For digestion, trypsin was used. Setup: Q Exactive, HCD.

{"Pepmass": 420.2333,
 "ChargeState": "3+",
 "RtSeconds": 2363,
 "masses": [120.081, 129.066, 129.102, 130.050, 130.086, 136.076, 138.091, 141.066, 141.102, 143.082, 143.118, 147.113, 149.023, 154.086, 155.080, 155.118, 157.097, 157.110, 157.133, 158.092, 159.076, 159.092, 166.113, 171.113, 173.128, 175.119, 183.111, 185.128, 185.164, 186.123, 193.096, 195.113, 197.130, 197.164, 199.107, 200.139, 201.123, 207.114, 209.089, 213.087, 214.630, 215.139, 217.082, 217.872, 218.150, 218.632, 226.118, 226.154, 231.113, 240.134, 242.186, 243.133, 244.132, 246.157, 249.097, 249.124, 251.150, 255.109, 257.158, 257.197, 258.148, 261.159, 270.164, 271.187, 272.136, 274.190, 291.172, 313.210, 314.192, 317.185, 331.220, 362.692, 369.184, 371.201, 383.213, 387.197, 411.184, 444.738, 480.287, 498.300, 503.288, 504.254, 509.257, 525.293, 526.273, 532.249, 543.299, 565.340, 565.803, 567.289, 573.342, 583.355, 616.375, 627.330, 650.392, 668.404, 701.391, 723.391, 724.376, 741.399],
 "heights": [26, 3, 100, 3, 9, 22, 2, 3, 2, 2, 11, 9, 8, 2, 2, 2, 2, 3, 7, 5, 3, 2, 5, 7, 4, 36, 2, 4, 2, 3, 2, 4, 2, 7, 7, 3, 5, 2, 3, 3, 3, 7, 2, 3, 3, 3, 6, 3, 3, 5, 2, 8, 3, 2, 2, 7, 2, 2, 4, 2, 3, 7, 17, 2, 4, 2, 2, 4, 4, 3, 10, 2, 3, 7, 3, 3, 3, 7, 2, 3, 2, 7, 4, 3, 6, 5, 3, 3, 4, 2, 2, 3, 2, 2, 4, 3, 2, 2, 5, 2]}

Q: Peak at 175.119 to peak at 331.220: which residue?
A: A gap of 156.101 fits arginine (R), residue mass 156.101.

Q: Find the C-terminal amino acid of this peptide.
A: Arginine, i.e. R.

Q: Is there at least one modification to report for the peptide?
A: No, none.

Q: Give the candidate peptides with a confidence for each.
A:
1) KIEFPTPDRR, 99%

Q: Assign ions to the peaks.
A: imm. F (120.081), y1-H2O (157.110), y1-NH3 (158.092), y2 2+ (166.113), y1 (175.119), b2 (242.186), y2-H2O (313.210), y2-NH3 (314.192), y2 (331.220), y6-NH3 2+ (362.692), y6 2+ (371.201), internal-PTPD (411.184), y7 2+ (444.738), y8 2+ (509.257), y4-H2O (525.293), y4-NH3 (526.273), y4 (543.299), y9 2+ (565.803), internal-PTPDR (567.289), y6-H2O (723.391), y6-NH3 (724.376), y6 (741.399)

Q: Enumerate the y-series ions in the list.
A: y1, y2, y4, y6, y7, y8 and y9.

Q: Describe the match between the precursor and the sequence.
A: With a calculated m/z of 420.2349, the error comes to -3.9 ppm.

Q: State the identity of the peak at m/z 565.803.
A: m/z: 565.803 | Ion: y9 2+ | Description: the last 9 residues (IEFPTPDRR), charge 2+

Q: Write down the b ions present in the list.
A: b2.